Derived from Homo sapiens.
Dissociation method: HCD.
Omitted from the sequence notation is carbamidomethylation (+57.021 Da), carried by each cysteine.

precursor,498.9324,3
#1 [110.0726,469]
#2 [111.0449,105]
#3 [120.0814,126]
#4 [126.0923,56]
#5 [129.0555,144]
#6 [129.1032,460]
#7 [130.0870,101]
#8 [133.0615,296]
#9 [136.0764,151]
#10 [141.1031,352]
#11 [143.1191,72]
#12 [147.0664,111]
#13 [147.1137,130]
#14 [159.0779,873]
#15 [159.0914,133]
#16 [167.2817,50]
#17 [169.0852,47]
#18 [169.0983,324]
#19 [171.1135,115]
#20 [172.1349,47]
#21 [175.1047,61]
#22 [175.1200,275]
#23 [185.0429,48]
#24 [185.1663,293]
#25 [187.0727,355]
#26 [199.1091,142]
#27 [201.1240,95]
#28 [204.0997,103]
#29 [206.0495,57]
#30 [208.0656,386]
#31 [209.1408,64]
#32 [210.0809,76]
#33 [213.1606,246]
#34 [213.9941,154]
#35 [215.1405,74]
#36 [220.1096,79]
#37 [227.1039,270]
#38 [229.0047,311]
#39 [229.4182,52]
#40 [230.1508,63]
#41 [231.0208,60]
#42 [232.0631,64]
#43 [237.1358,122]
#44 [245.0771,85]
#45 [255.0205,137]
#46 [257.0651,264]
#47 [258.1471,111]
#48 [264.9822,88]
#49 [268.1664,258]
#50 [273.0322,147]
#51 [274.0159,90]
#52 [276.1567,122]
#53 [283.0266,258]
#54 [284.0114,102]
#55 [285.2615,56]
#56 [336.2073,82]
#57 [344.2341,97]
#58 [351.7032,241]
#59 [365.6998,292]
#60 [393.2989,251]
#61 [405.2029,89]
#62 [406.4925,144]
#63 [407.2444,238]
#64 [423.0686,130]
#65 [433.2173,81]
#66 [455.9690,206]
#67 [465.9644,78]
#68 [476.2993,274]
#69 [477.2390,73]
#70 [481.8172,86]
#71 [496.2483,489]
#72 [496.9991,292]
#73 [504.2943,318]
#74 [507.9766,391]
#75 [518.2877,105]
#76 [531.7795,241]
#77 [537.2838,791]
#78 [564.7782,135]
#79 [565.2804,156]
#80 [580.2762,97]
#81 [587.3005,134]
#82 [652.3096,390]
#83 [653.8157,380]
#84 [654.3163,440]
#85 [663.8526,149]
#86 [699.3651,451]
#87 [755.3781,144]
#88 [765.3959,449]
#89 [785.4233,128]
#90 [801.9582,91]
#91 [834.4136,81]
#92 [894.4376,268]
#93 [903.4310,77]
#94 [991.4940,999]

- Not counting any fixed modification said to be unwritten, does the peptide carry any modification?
  Yes, the peptide carries deamidation on N9.

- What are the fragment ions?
  110.0726 (imm. H); 136.0764 (imm. Y); 141.1031 (a2); 169.0983 (b2); 175.1200 (y1); 268.1664 (b3); 336.2073 (VVH internal); 365.6998 (b7²⁺); 407.2444 (AVVH internal); 476.2993 (a5); 496.2483 (y9²⁺); 504.2943 (b5); 537.2838 (y5); 564.7782 (y10²⁺); 565.2804 (y10²⁺ iso1); 652.3096 (y6); 663.8526 (y12²⁺); 699.3651 (y13²⁺); 765.3959 (y7); 894.4376 (y8); 991.4940 (y9)

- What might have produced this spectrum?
  PAVVHPELN(+0.98)GAAYR
ID confidence: 0.99

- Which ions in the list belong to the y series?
  y1, y5, y6, y7, y8, y9, y10, y12 and y13.